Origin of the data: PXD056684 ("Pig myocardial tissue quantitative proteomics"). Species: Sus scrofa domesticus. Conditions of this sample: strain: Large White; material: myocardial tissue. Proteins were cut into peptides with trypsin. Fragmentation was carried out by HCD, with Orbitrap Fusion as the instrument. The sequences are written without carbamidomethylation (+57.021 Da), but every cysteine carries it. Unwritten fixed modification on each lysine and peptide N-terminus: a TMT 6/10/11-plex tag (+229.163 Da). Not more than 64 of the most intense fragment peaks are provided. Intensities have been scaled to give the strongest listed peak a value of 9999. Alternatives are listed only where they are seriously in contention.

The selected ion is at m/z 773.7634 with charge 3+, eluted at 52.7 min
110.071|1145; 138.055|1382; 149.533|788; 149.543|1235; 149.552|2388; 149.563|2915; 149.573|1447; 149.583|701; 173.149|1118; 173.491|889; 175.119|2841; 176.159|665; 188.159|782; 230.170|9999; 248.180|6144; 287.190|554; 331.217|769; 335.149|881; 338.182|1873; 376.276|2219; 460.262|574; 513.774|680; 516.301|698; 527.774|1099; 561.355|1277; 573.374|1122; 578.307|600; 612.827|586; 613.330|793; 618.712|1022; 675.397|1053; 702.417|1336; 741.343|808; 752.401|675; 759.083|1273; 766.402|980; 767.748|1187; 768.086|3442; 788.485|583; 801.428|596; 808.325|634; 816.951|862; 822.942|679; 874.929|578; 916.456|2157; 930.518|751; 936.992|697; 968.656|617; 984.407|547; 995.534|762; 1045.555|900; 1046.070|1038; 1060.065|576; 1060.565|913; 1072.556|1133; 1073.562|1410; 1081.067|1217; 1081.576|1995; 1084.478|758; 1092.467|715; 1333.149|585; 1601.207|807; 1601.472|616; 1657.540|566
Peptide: TENLNDEEKLNNAK (confidence 99%)
Modified residues: only the fixed ones | Theoretical neutral mass: 2318.2686 Da | Residues whose order the peaks leave open: N3-L4
Annotated peaks: 230.17 cleaved tag; 331.22 b1; 376.28 y1; 460.26 b2; 561.36 y3; 573.37 y6²⁺; 675.40 y4; 702.42 y8²⁺; 766.40 b9²⁺; 768.09 p-NH3³⁺; 788.49 y5; 801.43 b5; 816.95 y10²⁺; 822.94 b10²⁺; 916.46 b6; 930.52 y12²⁺; 936.99 b12²⁺